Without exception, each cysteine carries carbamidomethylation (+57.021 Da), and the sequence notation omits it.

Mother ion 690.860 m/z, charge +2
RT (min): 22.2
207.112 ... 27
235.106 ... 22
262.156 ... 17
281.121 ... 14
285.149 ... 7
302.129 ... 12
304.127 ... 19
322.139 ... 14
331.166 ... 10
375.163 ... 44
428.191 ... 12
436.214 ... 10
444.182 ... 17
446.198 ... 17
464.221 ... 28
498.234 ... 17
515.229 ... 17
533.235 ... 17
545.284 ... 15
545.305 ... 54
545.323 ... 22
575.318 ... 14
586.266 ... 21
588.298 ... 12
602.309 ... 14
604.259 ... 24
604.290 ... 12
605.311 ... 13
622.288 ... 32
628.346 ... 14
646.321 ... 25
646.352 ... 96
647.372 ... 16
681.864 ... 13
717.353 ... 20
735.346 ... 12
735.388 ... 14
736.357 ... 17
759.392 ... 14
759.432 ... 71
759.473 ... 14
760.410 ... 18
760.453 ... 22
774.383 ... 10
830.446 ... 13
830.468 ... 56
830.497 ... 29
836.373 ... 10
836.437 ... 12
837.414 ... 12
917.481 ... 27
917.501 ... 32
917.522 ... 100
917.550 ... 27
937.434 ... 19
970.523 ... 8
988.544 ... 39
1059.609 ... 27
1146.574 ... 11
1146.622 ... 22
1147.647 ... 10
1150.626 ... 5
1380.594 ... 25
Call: SFSAASAITPSVSR
Est. probability: 99%
Molecular formula: C59H97N17O21
Monoisotopic mass: 1379.7045 Da
Share of listed intensity explained: 47%
Backbone bonds with an ion: 9 of 13
Protein match: Keratin, type II cytoskeletal 5 (Krt5, Q922U2)
Position in protein: 16-29
Precursor neutral mass: 1379.705 Da
Marked peaks:
207.112  a(2)
235.106  b(2)
262.156  y(2)
304.127  b(3)-H2O
322.139  b(3)
375.163  b(4)-H2O
446.198  b(5)-H2O
464.221  b(5)
533.235  b(6)-H2O
545.305  y(5)
622.288  b(7)
628.346  y(6)-H2O
646.352  y(6)
681.864  precursor-H2O(2+)
717.353  b(8)-H2O
759.432  y(7)
830.468  y(8)
917.501  y(9)
970.523  y(10)-H2O
988.544  y(10)
1146.622  y(12)

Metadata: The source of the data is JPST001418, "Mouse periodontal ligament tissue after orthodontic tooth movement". Source species: Mus musculus. Sample conditions: strain: C57BL/6J; material: periodontal ligament, distal side (tension); treatment: none (contralateral control molar); time: 14 days. The proteins underwent trypsin digestion. The instrument used was TripleTOF 5600.